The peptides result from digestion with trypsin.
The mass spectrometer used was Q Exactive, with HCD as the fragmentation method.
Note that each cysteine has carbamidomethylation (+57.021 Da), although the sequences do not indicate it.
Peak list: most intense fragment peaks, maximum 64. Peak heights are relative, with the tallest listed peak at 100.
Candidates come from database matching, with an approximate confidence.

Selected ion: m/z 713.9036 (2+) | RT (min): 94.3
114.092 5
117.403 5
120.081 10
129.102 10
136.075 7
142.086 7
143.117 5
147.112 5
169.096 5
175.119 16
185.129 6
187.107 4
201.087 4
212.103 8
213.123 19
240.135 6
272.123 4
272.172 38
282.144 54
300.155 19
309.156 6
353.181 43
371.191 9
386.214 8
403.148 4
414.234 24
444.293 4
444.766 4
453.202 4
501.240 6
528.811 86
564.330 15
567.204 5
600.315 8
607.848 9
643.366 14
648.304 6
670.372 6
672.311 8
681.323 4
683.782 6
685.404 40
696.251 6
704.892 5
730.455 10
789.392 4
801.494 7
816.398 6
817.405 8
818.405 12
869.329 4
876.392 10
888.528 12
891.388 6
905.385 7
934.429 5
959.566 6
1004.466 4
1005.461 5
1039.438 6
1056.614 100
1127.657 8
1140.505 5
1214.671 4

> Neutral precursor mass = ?
It comes to 1425.793 Da, via (m/z − 1.00728) × 2.

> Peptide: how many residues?
Residues: 15.

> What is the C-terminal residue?
Arginine, symbol R.

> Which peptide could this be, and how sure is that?
[Acetyl]-VASAPASAGTKGVIR, 0.99

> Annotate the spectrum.
  175.12 y1
  444.29 y4
  730.46 y7
  801.49 y8
  888.53 y9
  444.77 y9++
  959.57 y10
  1056.61 y11
  528.81 y11++
  1127.66 y12
  564.33 y12++
  607.85 y13++
  643.37 y14++
  142.09 b1
  213.12 b2
  300.16 b3
  371.19 b4
  282.14 b3-H2O
  353.18 b4-H2O
  114.09 a1
  185.13 a2
  704.89 prec-H2O++
  169.10 int. AP
  240.14 int. APA

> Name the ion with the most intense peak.
The peak at m/z 1056.614 is the ion y11, which here means the last 11 residues (PASAGTKGVIR), charge 1+.

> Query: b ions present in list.
b1, b2, b3 and b4.

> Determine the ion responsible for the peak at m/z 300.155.
Ion: b3. m/z: 300.155. Corresponds to the first 3 residues (VAS), charge 1+.

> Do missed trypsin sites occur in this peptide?
The sequence shows 1: after K11.